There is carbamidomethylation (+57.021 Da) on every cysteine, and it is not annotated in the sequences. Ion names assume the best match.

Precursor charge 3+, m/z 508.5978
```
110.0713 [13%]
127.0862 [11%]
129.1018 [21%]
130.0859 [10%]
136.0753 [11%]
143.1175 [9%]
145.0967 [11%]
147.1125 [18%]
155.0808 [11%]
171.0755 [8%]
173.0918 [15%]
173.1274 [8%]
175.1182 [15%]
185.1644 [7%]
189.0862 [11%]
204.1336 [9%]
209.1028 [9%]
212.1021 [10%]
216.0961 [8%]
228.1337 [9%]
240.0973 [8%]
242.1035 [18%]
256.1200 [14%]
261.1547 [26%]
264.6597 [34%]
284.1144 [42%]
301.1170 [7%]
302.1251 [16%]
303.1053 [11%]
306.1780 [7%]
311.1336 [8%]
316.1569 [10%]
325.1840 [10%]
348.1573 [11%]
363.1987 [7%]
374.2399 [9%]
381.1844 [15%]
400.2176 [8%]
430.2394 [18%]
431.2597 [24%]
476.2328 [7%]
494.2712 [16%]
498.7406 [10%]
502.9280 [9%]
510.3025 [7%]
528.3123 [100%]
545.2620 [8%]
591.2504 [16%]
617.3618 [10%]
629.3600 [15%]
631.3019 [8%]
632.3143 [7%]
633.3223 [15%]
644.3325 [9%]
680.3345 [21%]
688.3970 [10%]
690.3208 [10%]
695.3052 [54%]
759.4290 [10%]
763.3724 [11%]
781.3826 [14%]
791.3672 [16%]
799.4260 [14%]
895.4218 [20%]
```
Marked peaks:
147.11: y1 +K
204.13: y2 +G
261.15: y3 +G
374.24: y4 +L
431.26: y5 +G
528.31: y6 +P
264.66: y6++
629.36: y7 +T
173.09: b2 +AT
381.18: b4 +AH
494.27: b5 +I
680.33: b7 +GE
781.38: b8 +T
895.42: b9 +N
498.74: b10++ +T
632.31: b13++ +PGL
129.10: y1-H2O
130.09: y1-NH3
306.18: y7-H2O++
363.20: y8-H2O++
155.08: b2-H2O
763.37: b8-H2O
145.10: a2
209.10: int AH
216.10: int TN
228.13: int GLG
325.18: int PGLG
110.07: imm H
Suggested sequence: ATAHIGETNTPGLGGK
Assignment confidence: very high, 99%
Not ruled out: n/a
Calculated monoisotopic mass: 1522.7740 Da
Precursor error: -1.6 ppm
Measured neutral mass: 1522.772 Da
Residues the ladder does not order: A1-T2, A3-H4, G6-E7

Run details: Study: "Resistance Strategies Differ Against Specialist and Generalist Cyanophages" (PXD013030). Conditions of this sample: organism: Synechococcus; treatment: cyanophage infection. Proteins were subjected to digestion with trypsin. Recorded with HCD fragmentation (instrument: Q Exactive).